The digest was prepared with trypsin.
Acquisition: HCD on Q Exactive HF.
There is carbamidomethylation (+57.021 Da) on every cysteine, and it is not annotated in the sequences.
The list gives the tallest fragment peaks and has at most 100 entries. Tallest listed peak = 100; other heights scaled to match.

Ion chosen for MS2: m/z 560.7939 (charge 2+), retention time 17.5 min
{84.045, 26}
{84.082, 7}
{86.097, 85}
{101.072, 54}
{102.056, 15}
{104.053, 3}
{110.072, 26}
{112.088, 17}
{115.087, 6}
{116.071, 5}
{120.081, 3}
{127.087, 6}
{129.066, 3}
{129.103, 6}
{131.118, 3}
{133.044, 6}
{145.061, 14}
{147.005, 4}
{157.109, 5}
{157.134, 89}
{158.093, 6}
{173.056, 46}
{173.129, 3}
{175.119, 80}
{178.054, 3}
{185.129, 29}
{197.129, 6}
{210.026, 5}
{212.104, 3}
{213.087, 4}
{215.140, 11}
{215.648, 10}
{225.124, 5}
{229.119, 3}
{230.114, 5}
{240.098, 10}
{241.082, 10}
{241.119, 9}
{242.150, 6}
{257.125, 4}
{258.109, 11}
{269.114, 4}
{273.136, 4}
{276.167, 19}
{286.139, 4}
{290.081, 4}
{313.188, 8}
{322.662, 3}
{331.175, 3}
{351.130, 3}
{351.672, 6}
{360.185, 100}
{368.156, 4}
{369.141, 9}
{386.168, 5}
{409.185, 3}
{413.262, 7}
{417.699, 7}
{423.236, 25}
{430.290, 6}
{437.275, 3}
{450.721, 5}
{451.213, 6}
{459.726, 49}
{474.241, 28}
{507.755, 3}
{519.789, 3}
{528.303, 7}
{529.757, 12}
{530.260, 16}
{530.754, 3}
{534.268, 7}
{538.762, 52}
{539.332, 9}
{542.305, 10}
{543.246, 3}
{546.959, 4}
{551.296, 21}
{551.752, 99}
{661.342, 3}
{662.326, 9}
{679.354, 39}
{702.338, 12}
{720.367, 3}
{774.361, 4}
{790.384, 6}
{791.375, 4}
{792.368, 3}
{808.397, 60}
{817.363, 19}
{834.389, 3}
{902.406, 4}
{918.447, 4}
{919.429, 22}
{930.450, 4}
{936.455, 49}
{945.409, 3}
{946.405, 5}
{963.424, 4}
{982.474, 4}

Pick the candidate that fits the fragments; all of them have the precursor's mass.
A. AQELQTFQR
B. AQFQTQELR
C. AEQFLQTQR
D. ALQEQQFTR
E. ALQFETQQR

The answer is D, ALQEQQFTR. b and y ions with a match: 3 for A, 1 for B, 1 for C, 9 for D and 5 for E.

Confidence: 99%
Peak labels:
| m/z | ion |
|---|---|
| 84.05 | immonium E-H2O |
| 86.10 | immonium L/I |
| 101.07 | immonium Q |
| 102.06 | immonium E |
| 112.09 | immonium R-NH3 |
| 120.08 | immonium F |
| 157.11 | y1-H2O |
| 157.13 | a2 |
| 158.09 | y1-NH3 |
| 175.12 | y1 |
| 185.13 | b2 |
| 230.11 | internal-QE-CO |
| 240.10 | internal-QE-H2O |
| 242.15 | internal-LQ |
| 257.13 | internal-QQ |
| 258.11 | internal-QE |
| 276.17 | y2 |
| 313.19 | b3 |
| 331.18 | y5-H2O(2+) |
| 368.16 | internal-QEQ-H2O |
| 386.17 | internal-QEQ |
| 423.24 | y3 |
| 459.73 | y7-H2O(2+) |
| 534.27 | y4-NH3 |
| 551.30 | y4 |
| 661.34 | y5-H2O |
| 662.33 | y5-NH3 |
| 679.35 | y5 |
| 790.38 | y6-H2O |
| 791.38 | y6-NH3 |
| 808.40 | y6 |
| 918.45 | y7-H2O |
| 919.43 | y7-NH3 |
| 936.46 | y7 |